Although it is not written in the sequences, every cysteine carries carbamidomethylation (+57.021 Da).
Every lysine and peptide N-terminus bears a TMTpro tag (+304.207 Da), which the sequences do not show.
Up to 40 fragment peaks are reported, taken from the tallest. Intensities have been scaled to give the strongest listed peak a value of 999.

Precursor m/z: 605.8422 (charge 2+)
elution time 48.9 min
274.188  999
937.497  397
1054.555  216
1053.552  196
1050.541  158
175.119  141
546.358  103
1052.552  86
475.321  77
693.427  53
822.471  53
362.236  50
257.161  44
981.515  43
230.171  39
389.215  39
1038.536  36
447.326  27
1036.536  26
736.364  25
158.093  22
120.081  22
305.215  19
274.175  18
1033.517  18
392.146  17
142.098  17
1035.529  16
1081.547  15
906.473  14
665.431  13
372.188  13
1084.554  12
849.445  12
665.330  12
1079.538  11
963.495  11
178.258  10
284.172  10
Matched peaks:
mz,ion
120.081,Imm-F
158.093,y_1-17
175.119,y_1
257.161,y_2-17
274.188,y_2
305.215,intact tag
362.236,b_1
372.188,y_3-17
389.215,y_3
392.146,int FED
447.326,a_2
475.321,b_2
546.358,b_3
665.330,y_5
665.431,a_4
693.427,b_4
736.364,y_6
822.471,b_5
849.445,y_7
937.497,b_6
Top hit: GIAFEDVR (prob. 0.99)
Modified residues: only the fixed ones | Chemical formula: C48[13C]7H88N12[15N]2O16 | Calculated mass: 1209.6678 Da | Mass error: +1.7 ppm | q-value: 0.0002 | From protein: Medium-chain specific acyl-CoA dehydrogenase, mitochondrial (Acadm, P45952) | Protein positions: 249-256 | Stretches of unproven order: none

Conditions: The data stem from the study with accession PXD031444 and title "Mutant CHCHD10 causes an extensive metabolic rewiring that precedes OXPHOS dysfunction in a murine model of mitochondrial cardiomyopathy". This sample is of Mus musculus origin. Sample details: material: heart. Enzyme used for proteolysis: trypsin. Which instrument and fragmentation? Orbitrap Fusion Lumos and HCD.